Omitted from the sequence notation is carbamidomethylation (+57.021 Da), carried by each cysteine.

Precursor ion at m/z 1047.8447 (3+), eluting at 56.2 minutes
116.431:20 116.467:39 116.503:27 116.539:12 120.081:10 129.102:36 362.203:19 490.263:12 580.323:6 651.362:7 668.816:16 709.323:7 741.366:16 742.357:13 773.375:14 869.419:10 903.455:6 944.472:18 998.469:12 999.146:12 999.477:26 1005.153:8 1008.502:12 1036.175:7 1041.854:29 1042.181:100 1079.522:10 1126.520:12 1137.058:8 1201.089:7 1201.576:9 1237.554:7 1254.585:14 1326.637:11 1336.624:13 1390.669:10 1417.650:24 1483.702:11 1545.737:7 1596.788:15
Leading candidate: RFYLAGNQEQEFLKYQQEQGGHQSQK [very high, 99%]
Calculated monoisotopic mass: 3140.5064 Da; Intensity explained: 76%; Backbone bonds with an ion: 14 of 25; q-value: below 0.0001; Neutral mass: 3140.512 Da; Order not shown by the fragments: R1-L4, G6-E9, Q10-E11, G20-H22, S24-K26
Peak assignments: 120.081 (imm(F)), 129.102 (y1-H2O), 362.203 (y3), 490.263 (y4), 580.323 (b4), 651.362 (b5), 668.816 (b11++), 709.323 (y12++), 741.366 (y7), 742.357 (b12++), 773.375 (y13++), 869.419 (y8), 903.455 (y15++), 944.472 (b15++), 998.469 (y9), 1008.502 (b16++), 1041.854 (precursor-H2O+++), 1042.181 (precursor-NH3+++), 1079.522 (b9), 1126.520 (y10), 1137.058 (b18++), 1201.089 (b19++), 1237.554 (y11-NH3), 1254.585 (y11), 1326.637 (b22++), 1336.624 (b11), 1390.669 (b23++), 1417.650 (y12), 1483.702 (b12), 1545.737 (y13), 1596.788 (b13)

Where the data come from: Recorded for this sample: material: tempeh; extract: SDS lysate, S-Trap tryptic peptides. Digestion protease: trypsin. How were the spectra acquired? On Orbitrap Exploris 480, using HCD.